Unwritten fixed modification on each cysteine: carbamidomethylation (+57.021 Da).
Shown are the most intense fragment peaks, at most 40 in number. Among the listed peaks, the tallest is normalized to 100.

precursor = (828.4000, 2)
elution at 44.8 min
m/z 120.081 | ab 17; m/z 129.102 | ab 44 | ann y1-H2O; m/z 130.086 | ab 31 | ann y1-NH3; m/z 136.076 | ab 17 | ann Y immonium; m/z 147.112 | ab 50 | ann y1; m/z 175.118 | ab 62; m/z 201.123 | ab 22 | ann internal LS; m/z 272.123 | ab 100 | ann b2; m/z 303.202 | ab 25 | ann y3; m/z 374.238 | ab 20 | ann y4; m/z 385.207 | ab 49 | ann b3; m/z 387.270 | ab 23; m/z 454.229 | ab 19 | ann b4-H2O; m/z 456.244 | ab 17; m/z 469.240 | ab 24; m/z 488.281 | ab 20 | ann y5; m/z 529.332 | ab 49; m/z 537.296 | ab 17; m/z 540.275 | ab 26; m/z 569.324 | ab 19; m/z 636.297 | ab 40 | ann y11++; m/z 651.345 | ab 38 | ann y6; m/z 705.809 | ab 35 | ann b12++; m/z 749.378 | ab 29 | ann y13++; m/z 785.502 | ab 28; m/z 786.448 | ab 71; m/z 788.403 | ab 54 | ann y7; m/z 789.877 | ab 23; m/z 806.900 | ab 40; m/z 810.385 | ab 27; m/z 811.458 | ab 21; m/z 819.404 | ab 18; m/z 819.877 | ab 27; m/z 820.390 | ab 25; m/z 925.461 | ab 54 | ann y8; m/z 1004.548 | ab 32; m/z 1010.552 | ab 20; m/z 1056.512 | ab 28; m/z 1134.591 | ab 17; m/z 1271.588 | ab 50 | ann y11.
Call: [Carbamyl]-DLLSQMHHYNAGVK
Posterior probability: 99%
Modified residues: carbamylation on the N-terminus
Calculated mass: 1654.7886 Da
Share of listed intensity explained: 52%
From protein: Testis-expressed protein 10 (TEX10, Q9NXF1)
Species: Homo sapiens

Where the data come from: Organism(s): Homo sapiens. Experimental condition: run type: fraction series; strain: HEK293; material: cells; dose: 1 mg peptide; fraction: 04. Proteins were subjected to digestion with trypsin. Tandem mass spectra were obtained by HCD.